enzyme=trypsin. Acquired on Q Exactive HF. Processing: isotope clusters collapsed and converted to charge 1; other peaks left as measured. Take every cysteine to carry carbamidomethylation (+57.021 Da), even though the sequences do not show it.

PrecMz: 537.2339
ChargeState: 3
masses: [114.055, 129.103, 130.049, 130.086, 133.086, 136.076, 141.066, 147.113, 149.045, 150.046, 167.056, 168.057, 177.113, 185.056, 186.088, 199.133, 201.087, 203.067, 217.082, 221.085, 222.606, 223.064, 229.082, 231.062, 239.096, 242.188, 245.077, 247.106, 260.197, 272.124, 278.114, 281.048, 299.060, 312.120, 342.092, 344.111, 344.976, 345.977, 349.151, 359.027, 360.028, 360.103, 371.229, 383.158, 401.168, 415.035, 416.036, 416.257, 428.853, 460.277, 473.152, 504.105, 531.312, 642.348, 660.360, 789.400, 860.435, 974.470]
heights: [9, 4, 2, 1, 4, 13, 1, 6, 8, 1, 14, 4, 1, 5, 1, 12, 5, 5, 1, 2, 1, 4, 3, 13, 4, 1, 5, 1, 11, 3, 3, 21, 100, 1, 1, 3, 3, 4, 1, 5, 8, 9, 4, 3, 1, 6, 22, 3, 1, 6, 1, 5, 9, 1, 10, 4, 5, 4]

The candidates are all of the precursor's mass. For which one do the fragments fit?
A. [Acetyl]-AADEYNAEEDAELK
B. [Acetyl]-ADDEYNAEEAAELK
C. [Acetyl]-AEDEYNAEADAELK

Candidate B.

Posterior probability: 99%
Labelled peaks:
- b1, 114.055
- y1-H2O, 129.103
- y1-NH3, 130.086
- Imm-Y, 136.076
- y1, 147.113
- a2, 201.087
- b2, 229.082
- y2-H2O, 242.188
- y2, 260.197
- internal-EAA, 272.124
- internal-DDE-H2O, 342.092
- b3, 344.111
- internal-YNA, 349.151
- internal-DDE, 360.103
- y3-H2O, 371.229
- internal-AEEA, 401.168
- y4, 460.277
- b4, 473.152
- y5, 531.312
- y6-H2O, 642.348
- y6, 660.360
- y7, 789.400
- y8, 860.435
- y9, 974.470